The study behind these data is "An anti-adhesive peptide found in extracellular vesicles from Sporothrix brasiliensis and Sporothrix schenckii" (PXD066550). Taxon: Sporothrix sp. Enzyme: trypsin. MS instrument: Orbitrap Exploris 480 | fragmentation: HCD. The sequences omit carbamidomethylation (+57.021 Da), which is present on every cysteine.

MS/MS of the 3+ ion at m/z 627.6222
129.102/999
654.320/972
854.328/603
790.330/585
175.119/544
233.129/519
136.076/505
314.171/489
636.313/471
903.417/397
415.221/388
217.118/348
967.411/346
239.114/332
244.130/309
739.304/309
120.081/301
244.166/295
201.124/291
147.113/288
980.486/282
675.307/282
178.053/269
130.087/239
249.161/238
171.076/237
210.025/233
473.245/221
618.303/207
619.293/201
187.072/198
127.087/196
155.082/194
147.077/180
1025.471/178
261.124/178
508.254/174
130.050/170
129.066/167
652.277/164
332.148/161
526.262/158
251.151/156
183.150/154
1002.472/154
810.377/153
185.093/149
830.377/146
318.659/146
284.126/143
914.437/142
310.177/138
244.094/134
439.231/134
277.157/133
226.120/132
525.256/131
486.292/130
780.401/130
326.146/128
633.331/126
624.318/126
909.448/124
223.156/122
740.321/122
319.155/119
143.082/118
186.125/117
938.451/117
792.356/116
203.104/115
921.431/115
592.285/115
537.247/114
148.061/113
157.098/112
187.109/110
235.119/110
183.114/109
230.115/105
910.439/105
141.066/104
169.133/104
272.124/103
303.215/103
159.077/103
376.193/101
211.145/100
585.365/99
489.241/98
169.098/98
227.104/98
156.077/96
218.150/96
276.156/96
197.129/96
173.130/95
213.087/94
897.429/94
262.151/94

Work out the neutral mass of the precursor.
1879.845 Da, from (m/z − 1.00728) × 3.

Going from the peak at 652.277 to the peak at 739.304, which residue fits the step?
They sit 87.027 apart, and that matches serine (S) (residue mass 87.032).

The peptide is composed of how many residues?
Length: 16 residues.

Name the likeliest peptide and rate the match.
THSLSQPYLDSDM(+15.99)QSR 99%

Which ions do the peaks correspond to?
136.076 = immonium Y; 175.119 = y1; 239.114 = b2; 262.151 = y2; 318.659 = b6-H2O²⁺; 326.146 = b3; 376.193 = b7²⁺; 439.231 = b4; 473.245 = y4-CH4SO; 508.254 = b5-H2O; 526.262 = b5; 537.247 = y4; 636.313 = b6-H2O; 652.277 = y5; 654.320 = b6; 675.307 = y6-CH4SO; 739.304 = y6; 790.330 = y7-CH4SO; 854.328 = y7; 903.417 = y8-CH4SO; 914.437 = b8; 967.411 = y8